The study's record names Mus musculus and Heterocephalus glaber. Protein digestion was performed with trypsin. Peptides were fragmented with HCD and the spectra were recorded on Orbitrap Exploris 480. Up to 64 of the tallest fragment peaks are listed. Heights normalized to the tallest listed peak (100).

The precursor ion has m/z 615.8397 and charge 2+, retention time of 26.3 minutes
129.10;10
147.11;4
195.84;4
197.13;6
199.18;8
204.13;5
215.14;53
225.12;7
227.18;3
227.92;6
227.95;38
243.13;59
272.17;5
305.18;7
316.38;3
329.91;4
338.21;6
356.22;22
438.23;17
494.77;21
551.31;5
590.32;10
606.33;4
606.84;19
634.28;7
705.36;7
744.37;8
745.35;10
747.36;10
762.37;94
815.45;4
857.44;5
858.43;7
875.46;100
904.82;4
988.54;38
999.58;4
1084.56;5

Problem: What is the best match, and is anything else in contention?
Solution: ELIIGDRQ[Deamidated]TGK
Confidence: 99%

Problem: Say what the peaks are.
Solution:
129.10 → y1-H2O
147.11 → y1
199.18 → internal LI-CO
204.13 → y2
215.14 → a2
225.12 → b2-H2O
227.18 → internal LI
243.13 → b2
305.18 → y3
338.21 → b3-H2O
356.22 → b3
438.23 → y8++
494.77 → y9++
551.31 → y10++
590.32 → y5
606.84 → parent-H2O++
705.36 → y6
744.37 → y7-H2O
745.35 → y7-NH3
762.37 → y7
857.44 → y8-H2O
858.43 → y8-NH3
875.46 → y8
988.54 → y9
1084.56 → b10